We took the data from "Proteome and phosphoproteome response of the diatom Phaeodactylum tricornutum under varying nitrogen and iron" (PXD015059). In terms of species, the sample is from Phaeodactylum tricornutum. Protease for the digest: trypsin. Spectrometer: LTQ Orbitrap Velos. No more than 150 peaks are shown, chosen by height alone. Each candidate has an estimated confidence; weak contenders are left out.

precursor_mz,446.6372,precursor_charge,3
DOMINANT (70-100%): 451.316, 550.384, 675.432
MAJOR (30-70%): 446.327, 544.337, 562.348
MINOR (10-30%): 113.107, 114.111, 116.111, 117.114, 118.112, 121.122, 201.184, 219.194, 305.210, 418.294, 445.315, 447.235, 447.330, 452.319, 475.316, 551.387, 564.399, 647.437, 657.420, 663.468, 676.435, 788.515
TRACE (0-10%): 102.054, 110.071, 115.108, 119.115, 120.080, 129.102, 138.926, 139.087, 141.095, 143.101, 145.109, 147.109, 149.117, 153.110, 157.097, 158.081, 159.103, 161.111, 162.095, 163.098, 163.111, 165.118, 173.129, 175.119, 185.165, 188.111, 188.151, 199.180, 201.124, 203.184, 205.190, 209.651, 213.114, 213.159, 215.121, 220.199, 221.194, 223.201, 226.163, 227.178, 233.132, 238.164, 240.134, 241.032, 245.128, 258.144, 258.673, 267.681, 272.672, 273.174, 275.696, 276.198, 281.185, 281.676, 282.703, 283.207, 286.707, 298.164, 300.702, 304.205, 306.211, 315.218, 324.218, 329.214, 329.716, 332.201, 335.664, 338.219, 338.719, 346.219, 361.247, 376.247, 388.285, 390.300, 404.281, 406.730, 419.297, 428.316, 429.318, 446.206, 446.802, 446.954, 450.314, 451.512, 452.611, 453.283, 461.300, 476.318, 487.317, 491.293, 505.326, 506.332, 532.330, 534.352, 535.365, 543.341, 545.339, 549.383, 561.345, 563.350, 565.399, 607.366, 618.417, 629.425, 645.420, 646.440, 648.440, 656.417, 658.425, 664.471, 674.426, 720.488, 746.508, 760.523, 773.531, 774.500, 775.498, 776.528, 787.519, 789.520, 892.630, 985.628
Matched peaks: y_1 = 451.316; y_1^2 = 226.163; y_2 = 550.384; y_2^2 = 275.696; y_3 = 663.468; b_1 = 418.294; b_2 = 475.316; b_3 = 562.348; b_4 = 675.432; b_5 = 788.515; y_3-17 = 646.440; b_3-18 = 544.337; b_4-18 = 657.420; a_1 = 390.300; a_3 = 534.352; a_4 = 647.437; a_5 = 760.523; int(SL-28) = 173.129; int(IV-28) = 185.165; int(SL) = 201.124; int(IV) = 213.159; int(GSL-18) = 240.134; int(GSL) = 258.144; tag ion = 305.210; reporter = 113.107; reporter = 114.111; reporter = 115.108; reporter = 116.111; reporter = 117.114; reporter = 118.112; reporter = 119.115; reporter = 121.122; y_2^2 isotope = 276.198; tag ion isotope = 306.211; b_1 isotope = 419.297; y_1 isotope = 452.319; b_2 isotope = 476.318; b_3-18 isotope = 545.339; y_2 isotope = 551.387; b_3 isotope = 563.350; a_4 isotope = 648.440; b_4-18 isotope = 658.425; y_3 isotope = 664.471; b_4 isotope = 676.435; b_5 isotope = 789.520
Peptide call: [iTRAQ8plex]-IGSLIVK[iTRAQ8plex] - 0.98
Chemical formula: C48[13C]14H112N14[15N]2O15 | Theoretical neutral mass: 1336.8903 Da | Precursor mass error: -0.4 ppm | Backbone bonds with an ion: 6 of 6 | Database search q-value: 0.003 | Protein: PDZ domain-containing protein (PTTT1_LOCUS23569, A0A8J9X508) | Taxon: Phaeodactylum tricornutum | Precursor neutral mass: 1336.890 Da | Order not shown by the fragments: none